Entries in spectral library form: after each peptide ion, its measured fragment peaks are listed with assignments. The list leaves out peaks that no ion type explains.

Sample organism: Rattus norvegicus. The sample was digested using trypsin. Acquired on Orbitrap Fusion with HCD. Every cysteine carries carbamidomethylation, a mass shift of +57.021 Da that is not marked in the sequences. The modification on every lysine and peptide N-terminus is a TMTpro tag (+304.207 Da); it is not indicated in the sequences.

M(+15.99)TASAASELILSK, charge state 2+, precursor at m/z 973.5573
305.214 (Intensität 33) = intact tag, 451.320 (Intensität 65) = y1
452.250 (Intensität 18) = b1, 489.299 (Intensität 10) = b2-CH4SO
538.352 (Intensität 55) = y2, 553.297 (Intensität 9) = b2
560.336 (Intensität 13) = b3-CH4SO, 624.334 (Intensität 10) = b3
647.368 (Intensität 14) = b4-CH4SO, 651.436 (Intensität 48) = y3
711.365 (Intensität 9) = b4, 718.404 (Intensität 15) = b5-CH4SO
764.520 (Intensität 20) = y4, 782.403 (Intensität 9) = b5
789.442 (Intensität 15) = b6-CH4SO, 853.440 (Intensität 8) = b6
876.473 (Intensität 9) = b7-CH4SO, 877.603 (Intensität 14) = y5
941.560 (Intensität 100) = p-CH4SO^2+, 1005.516 (Intensität 25) = b8-CH4SO
1069.514 (Intensität 11) = b8, 1093.678 (Intensität 10) = y7
1118.600 (Intensität 30) = b9-CH4SO, 1164.714 (Intensität 11) = y8
1182.599 (Intensität 13) = b9, 1231.684 (Intensität 21) = b10-CH4SO
1295.682 (Intensität 10) = b10, 1344.768 (Intensität 10) = b11-CH4SO
1393.819 (Intensität 9) = y11
ID confidence: near certain